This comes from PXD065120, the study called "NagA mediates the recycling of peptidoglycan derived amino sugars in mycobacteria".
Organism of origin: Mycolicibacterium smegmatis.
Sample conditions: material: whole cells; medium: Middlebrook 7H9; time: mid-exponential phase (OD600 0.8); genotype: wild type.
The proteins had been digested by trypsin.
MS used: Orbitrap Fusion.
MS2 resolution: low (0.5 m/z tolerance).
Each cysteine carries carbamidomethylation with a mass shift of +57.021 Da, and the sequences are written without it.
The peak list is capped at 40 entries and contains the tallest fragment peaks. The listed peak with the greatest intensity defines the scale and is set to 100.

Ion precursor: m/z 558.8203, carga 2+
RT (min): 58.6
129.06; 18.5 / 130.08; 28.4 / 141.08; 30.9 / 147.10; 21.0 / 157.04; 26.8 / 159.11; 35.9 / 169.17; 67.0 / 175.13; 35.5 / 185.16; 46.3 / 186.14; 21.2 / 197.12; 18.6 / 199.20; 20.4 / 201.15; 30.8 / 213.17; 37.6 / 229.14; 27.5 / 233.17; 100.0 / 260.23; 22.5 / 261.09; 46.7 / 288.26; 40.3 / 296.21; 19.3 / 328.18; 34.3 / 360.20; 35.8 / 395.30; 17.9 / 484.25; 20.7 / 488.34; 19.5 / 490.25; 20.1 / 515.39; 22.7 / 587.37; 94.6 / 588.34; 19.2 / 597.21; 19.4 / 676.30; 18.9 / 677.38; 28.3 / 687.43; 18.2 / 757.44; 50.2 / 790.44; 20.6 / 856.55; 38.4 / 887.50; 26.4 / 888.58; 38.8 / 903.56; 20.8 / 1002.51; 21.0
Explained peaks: {"y1+ +K": 147.10, "y2+ +I": 260.23, "y4+ +TE": 490.25, "y5+ +P": 587.37, "y7+ +GI": 757.44, "y8+ +V": 856.55, "b2+ +M[Oxidation]L": 261.09, "b3+ +V": 360.20, "y1-H2O+": 129.06, "y1-NH3+": 130.08, "a2+": 233.17, "y5+ isotope": 588.34}
Peptide matches:
1) M[Oxidation]LVGIPTEIK (confidence 99%)
Mods: oxidation on M1; Molecular formula: C50H89N11O15S; Calculated monoisotopic mass: 1115.6260 Da; Precursor error: +0.0 ppm; Cleavages seen: 6 of 9; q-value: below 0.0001; Protein's organism: Mycolicibacterium smegmatis; Stretches of unproven order: M1-L2, G4-I5, T7-E8